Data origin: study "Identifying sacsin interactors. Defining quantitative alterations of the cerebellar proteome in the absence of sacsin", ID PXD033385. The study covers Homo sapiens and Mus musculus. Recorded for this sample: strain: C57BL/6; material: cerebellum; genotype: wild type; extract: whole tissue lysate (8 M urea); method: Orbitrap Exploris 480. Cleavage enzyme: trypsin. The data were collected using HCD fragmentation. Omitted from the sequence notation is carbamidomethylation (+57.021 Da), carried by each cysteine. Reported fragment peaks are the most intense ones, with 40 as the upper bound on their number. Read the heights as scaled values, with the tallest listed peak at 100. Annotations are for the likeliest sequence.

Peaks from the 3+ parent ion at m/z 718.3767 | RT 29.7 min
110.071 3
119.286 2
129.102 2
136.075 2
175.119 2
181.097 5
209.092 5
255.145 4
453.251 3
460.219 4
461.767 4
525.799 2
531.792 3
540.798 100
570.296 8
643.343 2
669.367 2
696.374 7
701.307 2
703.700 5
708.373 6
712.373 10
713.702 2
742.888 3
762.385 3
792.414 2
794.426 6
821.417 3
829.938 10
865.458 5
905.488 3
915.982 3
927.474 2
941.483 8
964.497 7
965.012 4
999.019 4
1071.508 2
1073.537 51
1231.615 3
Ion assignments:
y1	175.119
a2	181.097
b2	209.092
y2-NH3	255.145
y9-NH3^2	453.251
b5-H2O	460.219
y9^2	461.767
y11-H2O^2	531.792
y11^2	540.798
y6	570.296
y7	669.367
y14^2	696.374
precursor-H2O^3	712.373
b15^2	742.888
b8	762.385
b16^2	792.414
y16-NH3^2	794.426
y17-NH3^2	829.938
y18-NH3^2	865.458
y9-NH3	905.488
y19-NH3^2	915.982
b20^2	941.483
b11	1073.537
b13	1231.615
Putative IDs:
1) [Gln->pyro-Glu]-QPPTAAGRPVDASPRVPGGSPR, fairly confident, 90%
Chemical formula: C92H149N31O29
Mass error: -2.5 ppm
Matched intensity: 84%
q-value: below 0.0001
Order not fixed by the main ion series: Q1-P2, P3-R8, P9-D11, A12-S13, P14-R15, P17-S20